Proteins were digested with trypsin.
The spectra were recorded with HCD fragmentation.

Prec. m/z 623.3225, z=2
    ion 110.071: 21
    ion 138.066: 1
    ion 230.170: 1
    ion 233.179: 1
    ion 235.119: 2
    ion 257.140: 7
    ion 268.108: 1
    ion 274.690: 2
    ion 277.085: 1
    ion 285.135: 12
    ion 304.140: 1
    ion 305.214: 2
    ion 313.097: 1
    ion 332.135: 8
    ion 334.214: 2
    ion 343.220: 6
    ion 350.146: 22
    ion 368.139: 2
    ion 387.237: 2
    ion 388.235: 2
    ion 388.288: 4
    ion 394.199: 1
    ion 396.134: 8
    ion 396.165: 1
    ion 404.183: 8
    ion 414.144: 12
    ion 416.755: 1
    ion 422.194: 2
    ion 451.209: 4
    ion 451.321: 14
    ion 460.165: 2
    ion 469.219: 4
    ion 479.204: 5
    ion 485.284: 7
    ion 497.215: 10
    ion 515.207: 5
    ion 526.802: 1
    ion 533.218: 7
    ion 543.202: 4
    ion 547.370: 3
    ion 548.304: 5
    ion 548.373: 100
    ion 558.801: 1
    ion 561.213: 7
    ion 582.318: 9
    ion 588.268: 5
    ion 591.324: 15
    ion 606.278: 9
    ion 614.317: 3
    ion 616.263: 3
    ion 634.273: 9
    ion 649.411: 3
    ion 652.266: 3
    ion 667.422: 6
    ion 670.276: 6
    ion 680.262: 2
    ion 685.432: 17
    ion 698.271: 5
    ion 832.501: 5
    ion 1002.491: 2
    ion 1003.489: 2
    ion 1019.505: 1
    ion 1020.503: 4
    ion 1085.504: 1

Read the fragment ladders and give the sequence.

The 2+ precursor ion, m/z 623.3225, has neutral mass 1244.630 Da.

y series, reading in from the C-terminus, initial value water plus a proton (19.018):
y1 451.321: +432.303 = K(+304.21)
y2 548.373: +97.052 = P
y3 685.432: +137.059 = H
y4 832.501: +147.069 = F
From the final y ion to the full peptide (MH+): 413.14 = an unassigned stretch

b series, N-terminal residue first, counted from a proton (1.007):
b2 277.085: +276.078 = maybe E + M(+15.99); order not shown
b3 414.144: +137.059 = H
b4 561.213: +147.069 = F
b5 698.271: +137.058 = H
Gap between the last b ion and the whole peptide (MH+, less water): 529.36 = maybe K(+304.21) + P; order not shown

So far the sequence reads (276.078 Da)HFHPK(+304.21), with masses in place of the unread parts.

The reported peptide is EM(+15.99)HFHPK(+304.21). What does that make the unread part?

276.078 = EM(+15.99) (calculated 276.078)
The peptide's calculated mass is 1244.630 Da.

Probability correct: 99%
Fragment matches:
| m/z | ion |
|---|---|
| 110.071 | H immonium |
| 235.119 | HP internal |
| 257.140 | HF-CO internal |
| 277.085 | b2 |
| 285.135 | HF internal |
| 305.214 | tag ion |
| 350.146 | b3-CH4SO |
| 396.134 | b3-H2O |
| 414.144 | b3 |
| 416.755 | y4++ |
| 422.194 | HFH internal |
| 451.321 | y1 |
| 485.284 | y5++ |
| 497.215 | b4-CH4SO |
| 526.802 | y6-CH4SO++ |
| 533.218 | a4 |
| 543.202 | b4-H2O |
| 548.373 | y2 |
| 558.801 | y6++ |
| 561.213 | b4 |
| 591.324 | p-CH4SO++ |
| 614.317 | p-H2O++ |
| 634.273 | b5-CH4SO |
| 667.422 | y3-H2O |
| 670.276 | a5 |
| 680.262 | b5-H2O |
| 685.432 | y3 |
| 698.271 | b5 |
| 832.501 | y4 |